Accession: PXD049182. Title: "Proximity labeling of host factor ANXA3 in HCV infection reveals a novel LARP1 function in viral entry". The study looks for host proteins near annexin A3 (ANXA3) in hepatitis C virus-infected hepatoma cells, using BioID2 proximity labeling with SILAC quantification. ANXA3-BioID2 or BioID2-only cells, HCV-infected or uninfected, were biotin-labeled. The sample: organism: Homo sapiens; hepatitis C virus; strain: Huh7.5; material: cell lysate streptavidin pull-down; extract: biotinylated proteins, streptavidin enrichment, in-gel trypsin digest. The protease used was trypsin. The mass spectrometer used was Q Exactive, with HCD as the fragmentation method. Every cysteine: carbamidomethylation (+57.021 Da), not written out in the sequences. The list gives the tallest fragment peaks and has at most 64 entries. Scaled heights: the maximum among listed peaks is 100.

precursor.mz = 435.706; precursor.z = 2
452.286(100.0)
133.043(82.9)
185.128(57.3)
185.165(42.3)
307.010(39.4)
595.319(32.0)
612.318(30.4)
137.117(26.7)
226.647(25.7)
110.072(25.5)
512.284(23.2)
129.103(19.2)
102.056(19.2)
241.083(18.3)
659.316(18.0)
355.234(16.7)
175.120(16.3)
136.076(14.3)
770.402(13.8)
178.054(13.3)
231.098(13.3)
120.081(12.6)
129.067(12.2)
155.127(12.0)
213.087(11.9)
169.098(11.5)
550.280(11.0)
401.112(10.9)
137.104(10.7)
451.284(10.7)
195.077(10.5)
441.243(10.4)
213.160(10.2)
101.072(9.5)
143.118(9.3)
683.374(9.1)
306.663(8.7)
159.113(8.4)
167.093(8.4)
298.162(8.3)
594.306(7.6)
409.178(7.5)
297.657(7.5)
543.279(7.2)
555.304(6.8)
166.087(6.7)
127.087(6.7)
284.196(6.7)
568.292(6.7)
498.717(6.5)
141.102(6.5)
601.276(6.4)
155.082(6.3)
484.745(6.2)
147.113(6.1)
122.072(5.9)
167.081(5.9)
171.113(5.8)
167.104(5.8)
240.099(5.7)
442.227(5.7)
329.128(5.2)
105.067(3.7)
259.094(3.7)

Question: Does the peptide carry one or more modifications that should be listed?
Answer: Yes, specifically a heavy SILAC label on R7.

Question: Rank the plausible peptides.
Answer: EECPAVR(+10.01) - firm

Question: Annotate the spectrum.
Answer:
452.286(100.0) [y4]
133.043(82.9) [immonium C(cam)]
185.128(57.3) [y1]
185.165(42.3) [?]
307.010(39.4) [?]
595.319(32.0) [?]
612.318(30.4) [y5]
137.117(26.7) [?]
226.647(25.7) [y4 2+]
110.072(25.5) [?]
512.284(23.2) [?]
129.103(19.2) [?]
102.056(19.2) [a1]
241.083(18.3) [b2-H2O]
659.316(18.0) [?]
355.234(16.7) [y3]
175.120(16.3) [?]
136.076(14.3) [?]
770.402(13.8) [?]
178.054(13.3) [?]
231.098(13.3) [a2]
120.081(12.6) [?]
129.067(12.2) [?]
155.127(12.0) [?]
213.087(11.9) [?]
169.098(11.5) [?]
550.280(11.0) [?]
401.112(10.9) [b3-H2O]
137.104(10.7) [?]
451.284(10.7) [?]
195.077(10.5) [?]
441.243(10.4) [?]
213.160(10.2) [?]
101.072(9.5) [?]
143.118(9.3) [?]
683.374(9.1) [?]
306.663(8.7) [y5 2+]
159.113(8.4) [?]
167.093(8.4) [?]
298.162(8.3) [?]
594.306(7.6) [?]
409.178(7.5) [?]
297.657(7.5) [?]
543.279(7.2) [?]
555.304(6.8) [?]
166.087(6.7) [?]
127.087(6.7) [?]
284.196(6.7) [y2]
568.292(6.7) [?]
498.717(6.5) [?]
141.102(6.5) [?]
601.276(6.4) [?]
155.082(6.3) [?]
484.745(6.2) [?]
147.113(6.1) [?]
122.072(5.9) [?]
167.081(5.9) [?]
171.113(5.8) [?]
167.104(5.8) [?]
240.099(5.7) [?]
442.227(5.7) [?]
329.128(5.2) [internal CPA]
105.067(3.7) [?]
259.094(3.7) [b2]